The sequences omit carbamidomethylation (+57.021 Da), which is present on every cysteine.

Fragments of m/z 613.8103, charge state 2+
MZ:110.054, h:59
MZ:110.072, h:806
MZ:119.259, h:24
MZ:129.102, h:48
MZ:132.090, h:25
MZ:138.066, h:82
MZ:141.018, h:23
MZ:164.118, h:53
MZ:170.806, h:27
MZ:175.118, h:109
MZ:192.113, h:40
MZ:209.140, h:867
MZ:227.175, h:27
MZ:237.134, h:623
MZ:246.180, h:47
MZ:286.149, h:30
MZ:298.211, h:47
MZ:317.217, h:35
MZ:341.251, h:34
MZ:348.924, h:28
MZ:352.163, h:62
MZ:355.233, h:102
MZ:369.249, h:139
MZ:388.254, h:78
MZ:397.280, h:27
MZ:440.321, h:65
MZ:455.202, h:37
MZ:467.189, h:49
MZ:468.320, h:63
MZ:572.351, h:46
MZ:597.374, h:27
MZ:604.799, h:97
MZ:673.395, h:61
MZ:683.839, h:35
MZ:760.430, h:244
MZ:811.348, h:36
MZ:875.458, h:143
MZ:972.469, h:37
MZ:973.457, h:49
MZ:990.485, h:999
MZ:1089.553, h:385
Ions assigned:
- 175.118: y1
- 572.351: y5
- 673.395: y6
- 760.430: y7
- 875.458: y8
- 990.485: y9
- 1089.553: y10
- 237.134: b2
- 352.163: b3
- 467.189: b4
- 286.149: y2-NH3
- 972.469: y9-H2O
- 973.457: y9-NH3
- 209.140: a2
- 604.799: precursor-H2O 2+
- 110.072: imm(H)
Candidate: HVDDSTGVIQR
Match confidence: high, 99%
Modifications: none
Formula: C50H83N17O19
Share of listed intensity explained: 79%
Bonds covered: 7 of 10
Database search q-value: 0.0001
Observed mass: 1225.606 Da
Order not shown by the fragments: G7-Q10

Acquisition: The biological material was derived from Marchantia polymorpha. Conditions of this sample: run type: fraction series; material: thallus with rhizoids; pooled conditions: Tak-1, Tak-2, Mpfer-1, Mpmri-1; extract: strong cation exchange fractionation; fraction: SCX fraction 7. Cleavage enzyme: trypsin. Peptides were fragmented with HCD and the spectra were recorded on Q Exactive Plus.